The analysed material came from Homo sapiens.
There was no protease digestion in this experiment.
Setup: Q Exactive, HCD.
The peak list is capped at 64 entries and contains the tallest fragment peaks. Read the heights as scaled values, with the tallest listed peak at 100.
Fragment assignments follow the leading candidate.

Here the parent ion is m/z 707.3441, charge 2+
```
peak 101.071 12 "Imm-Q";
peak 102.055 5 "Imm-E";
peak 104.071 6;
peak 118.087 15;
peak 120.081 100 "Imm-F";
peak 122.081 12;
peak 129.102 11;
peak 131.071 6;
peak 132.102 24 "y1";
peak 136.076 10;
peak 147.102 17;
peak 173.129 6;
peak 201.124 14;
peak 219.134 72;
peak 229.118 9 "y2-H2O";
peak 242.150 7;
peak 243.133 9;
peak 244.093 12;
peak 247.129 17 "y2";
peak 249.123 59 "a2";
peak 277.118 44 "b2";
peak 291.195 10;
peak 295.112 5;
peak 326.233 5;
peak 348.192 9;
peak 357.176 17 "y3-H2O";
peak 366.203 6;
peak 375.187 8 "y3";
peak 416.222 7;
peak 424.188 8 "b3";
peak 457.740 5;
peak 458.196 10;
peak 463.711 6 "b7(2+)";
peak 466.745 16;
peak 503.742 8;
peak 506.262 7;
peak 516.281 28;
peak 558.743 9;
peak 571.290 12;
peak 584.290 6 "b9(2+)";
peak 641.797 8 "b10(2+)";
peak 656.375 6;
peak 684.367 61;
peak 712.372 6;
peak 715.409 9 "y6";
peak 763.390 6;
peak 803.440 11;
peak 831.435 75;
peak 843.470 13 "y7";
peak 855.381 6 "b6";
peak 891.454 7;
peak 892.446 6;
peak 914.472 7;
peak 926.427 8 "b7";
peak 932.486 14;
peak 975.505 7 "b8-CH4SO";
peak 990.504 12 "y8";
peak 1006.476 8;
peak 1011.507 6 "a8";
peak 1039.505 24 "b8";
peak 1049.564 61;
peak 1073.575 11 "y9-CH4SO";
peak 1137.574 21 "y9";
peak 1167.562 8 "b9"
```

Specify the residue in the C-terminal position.
Leucine or isoleucine (L/I)

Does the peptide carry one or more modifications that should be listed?
Yes; oxidation on M4.

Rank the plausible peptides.
FEFM[+15.9949]QRALQDL, firm